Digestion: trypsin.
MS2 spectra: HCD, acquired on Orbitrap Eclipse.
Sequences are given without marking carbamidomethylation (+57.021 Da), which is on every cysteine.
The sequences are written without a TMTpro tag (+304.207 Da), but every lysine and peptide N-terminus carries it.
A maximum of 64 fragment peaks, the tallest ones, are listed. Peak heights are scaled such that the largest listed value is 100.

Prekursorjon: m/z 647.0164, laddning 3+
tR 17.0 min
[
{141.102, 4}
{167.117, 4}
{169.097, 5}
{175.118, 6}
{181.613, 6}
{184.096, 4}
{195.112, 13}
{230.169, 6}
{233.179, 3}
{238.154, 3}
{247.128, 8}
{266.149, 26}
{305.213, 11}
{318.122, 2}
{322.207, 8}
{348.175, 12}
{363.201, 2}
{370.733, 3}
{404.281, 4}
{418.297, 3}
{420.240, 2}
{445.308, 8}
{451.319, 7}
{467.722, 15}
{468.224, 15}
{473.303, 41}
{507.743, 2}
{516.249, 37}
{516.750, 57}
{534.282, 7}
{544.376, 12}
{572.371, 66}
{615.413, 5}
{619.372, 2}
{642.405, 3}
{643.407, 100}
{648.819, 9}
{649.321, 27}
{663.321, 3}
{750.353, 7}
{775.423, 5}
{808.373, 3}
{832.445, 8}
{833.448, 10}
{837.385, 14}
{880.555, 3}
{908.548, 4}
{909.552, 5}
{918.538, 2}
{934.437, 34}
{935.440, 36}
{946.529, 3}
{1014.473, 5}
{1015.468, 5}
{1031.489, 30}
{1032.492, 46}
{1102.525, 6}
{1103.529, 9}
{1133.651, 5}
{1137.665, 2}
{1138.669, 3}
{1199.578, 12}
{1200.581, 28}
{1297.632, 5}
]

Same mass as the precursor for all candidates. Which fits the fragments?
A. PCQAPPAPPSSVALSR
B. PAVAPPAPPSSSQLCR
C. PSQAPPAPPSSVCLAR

Option B. b and y ions matched to peaks: 1 for A, 15 for B and 1 for C.

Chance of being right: 99%
Assigned peaks: y1 175.118, y5 663.321, y6 750.353, y7 837.385, y8 934.437, y8 2+ 467.722, y9 1031.489, y9 2+ 516.249, y10 1102.525, y11 1199.578, y12 2+ 648.819, b2 473.303, b3 572.371, b4 643.407, b7 908.548, y2-NH3 318.122, y9-NH3 1014.473, a2 445.308, a3 544.376, a4 615.413, a7 880.555, AP-CO internal 141.102, PP-CO internal 167.117, AP internal 169.097, PP internal 195.112, APP internal 266.149, PPAP internal 363.201, intact tag 305.213, y8 2+ M+1 468.224, y8 M+1 935.440, y9-NH3 M+1 1015.468